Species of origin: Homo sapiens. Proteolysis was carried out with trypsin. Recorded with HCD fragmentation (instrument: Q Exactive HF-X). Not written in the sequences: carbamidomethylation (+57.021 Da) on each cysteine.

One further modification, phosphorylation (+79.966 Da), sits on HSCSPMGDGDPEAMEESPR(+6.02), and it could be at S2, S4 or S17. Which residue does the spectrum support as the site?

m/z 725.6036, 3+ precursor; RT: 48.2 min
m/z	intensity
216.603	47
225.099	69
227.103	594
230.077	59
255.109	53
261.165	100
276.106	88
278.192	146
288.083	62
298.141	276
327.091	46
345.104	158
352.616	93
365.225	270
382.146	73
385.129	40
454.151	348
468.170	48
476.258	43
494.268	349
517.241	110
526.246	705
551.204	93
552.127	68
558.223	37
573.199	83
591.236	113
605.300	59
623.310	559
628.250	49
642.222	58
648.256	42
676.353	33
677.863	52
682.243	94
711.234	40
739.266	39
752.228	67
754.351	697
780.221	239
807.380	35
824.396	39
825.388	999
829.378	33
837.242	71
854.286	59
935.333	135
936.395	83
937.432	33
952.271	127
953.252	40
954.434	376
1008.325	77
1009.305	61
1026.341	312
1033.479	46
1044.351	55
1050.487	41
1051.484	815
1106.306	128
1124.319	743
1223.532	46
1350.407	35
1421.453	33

Compatible with b(2) at 225.099 and b(3) at 385.129: S4. Not compatible: S2. On the basis of y(7) at 825.388, y(9) at 1051.484 and b(10) at 1124.319, the site that fits is S4, not S17. site: S4 | peptide: HSCS(+79.97)PMGDGDPEAMEESPR(+6.02).

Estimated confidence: almost certain
Explained peaks: b(2) = 225.099, internal-PE = 227.103, internal-GDG = 230.077, y(2)-NH3 = 261.165, b(5)-H3PO4++ = 276.106, y(2) = 278.192, internal-DGD = 288.083, internal-PEA = 298.141, internal-GDGD = 345.104, y(3) = 365.225, b(3) = 385.129, b(4)-H3PO4 = 454.151, y(4)-H2O = 476.258, y(4) = 494.268, y(9)-H2O++ = 517.241, y(9)++ = 526.246, b(5)-H3PO4 = 551.204, b(4) = 552.127, internal-PEAME = 558.223, internal-PMGDGD = 573.199, y(5)-H2O = 605.300, y(5) = 623.310, b(6)-H3PO4 = 682.243, b(13)++ = 711.234, b(7)-H3PO4 = 739.266, a(6) = 752.228, y(6) = 754.351, b(6) = 780.221, y(7)-H2O = 807.380, y(7) = 825.388, b(7) = 837.242, b(8)-H3PO4 = 854.286, b(8) = 952.271, y(8) = 954.434, b(10)-H3PO4 = 1026.341, y(9)-H2O = 1033.479, y(9) = 1051.484, b(10)-H2O = 1106.306, b(10) = 1124.319, y(11) = 1223.532, b(12) = 1350.407, b(13) = 1421.453